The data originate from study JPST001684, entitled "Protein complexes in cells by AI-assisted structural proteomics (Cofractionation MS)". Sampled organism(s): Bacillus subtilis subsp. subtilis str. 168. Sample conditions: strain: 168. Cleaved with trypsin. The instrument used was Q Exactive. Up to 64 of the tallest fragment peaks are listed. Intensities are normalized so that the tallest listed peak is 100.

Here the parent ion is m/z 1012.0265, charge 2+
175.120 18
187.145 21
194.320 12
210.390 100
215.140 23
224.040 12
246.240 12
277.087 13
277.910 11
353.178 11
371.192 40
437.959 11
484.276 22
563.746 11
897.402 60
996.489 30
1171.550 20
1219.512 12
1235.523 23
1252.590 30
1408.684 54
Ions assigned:
* 175.120 = y1 +R
* 897.402 = y7
* 996.489 = y8 +V
* 1252.590 = y10 +QQ
* 1408.684 = y12 +GV
* 215.140 = b2 +TL
* 371.192 = b4-H2O
* 484.276 = b5-H2O
* 187.145 = a2
Possible sequences:
* TLSSIIGVQQVPEEETHR, 90%
Modified residues: none | Backbone bonds with an ion: 6 of 17 | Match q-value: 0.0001 | Protein match: UTP--glucose-1-phosphate uridylyltransferase (gtaB, Q05852) | Location: 152-169 | Organism: Bacillus subtilis | Precursor neutral mass: 2022.038 Da | Residues the ladder does not order: T1-L2, S3-I6, G7-V8, P12-H17